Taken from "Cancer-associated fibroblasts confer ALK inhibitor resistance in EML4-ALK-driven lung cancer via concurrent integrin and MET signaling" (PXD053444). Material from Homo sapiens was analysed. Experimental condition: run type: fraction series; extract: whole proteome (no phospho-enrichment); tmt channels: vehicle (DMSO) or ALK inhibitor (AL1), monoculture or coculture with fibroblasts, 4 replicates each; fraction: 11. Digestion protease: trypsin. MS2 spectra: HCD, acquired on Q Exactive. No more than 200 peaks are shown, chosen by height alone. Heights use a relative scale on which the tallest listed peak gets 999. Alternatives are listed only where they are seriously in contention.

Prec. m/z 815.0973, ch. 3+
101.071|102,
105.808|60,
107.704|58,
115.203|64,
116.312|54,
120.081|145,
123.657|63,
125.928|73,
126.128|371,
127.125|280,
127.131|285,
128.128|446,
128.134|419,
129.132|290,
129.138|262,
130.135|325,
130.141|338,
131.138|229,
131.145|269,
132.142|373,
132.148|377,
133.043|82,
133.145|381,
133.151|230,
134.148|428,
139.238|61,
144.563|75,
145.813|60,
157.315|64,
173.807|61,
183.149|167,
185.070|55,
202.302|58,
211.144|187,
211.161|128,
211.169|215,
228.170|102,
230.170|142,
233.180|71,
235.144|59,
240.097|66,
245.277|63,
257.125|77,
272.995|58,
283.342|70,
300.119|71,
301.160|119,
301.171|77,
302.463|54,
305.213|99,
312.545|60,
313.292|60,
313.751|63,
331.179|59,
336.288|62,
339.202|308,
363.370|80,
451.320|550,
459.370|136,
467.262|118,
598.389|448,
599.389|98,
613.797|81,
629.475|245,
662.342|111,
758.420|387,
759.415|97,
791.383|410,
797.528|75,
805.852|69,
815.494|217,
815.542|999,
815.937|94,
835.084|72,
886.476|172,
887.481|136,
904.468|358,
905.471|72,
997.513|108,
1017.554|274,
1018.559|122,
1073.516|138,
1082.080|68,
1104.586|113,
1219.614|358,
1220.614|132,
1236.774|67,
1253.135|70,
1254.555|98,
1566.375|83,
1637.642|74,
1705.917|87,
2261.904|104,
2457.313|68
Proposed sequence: (tmtpro)-NDQELISDPLQQC(cam)FK(tmtpro), almost certain
Mods: a TMTpro tag on the N-terminus, carbamidomethylation on C13 and a TMTpro tag on K15
Formula: C94[13C]14H173N23[15N]4O34S
Mass error: -0.4 ppm
Explained intensity: 66%
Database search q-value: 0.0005
Taxon: Homo sapiens
Observed mass: 2442.270 Da
Stretches of unproven order: N1-Q3, P9-Q11
Matched peaks:
| m/z | ion |
|---|---|
| 101.071 | immonium Q |
| 120.081 | immonium F |
| 126.128 | reporter |
| 127.125 | reporter |
| 127.131 | reporter |
| 128.128 | reporter |
| 128.134 | reporter |
| 129.132 | reporter |
| 129.138 | reporter |
| 130.135 | reporter |
| 130.141 | reporter |
| 131.138 | reporter |
| 131.145 | reporter |
| 132.142 | reporter |
| 132.148 | reporter |
| 133.043 | immonium C(cam) |
| 133.145 | reporter |
| 133.151 | reporter |
| 134.148 | reporter |
| 183.149 | int. PL-CO |
| 211.144 | int. PL |
| 257.125 | int. QQ |
| 300.119 | int. SDP |
| 305.213 | cleaved tag |
| 339.202 | int. PLQ |
| 451.320 | y1 |
| 467.262 | int. PLQQ |
| 598.389 | y2 |
| 599.389 | y2 iso1 |
| 662.342 | b3 |
| 758.420 | y3 |
| 791.383 | b4 |
| 886.476 | y4 |
| 887.481 | y4 iso1 |
| 904.468 | b5 |
| 905.471 | b5 iso1 |
| 997.513 | y5-NH3 |
| 1017.554 | b6 |
| 1018.559 | b6 iso1 |
| 1104.586 | b7 |
| 1219.614 | b8 |
| 1220.614 | b8 iso1 |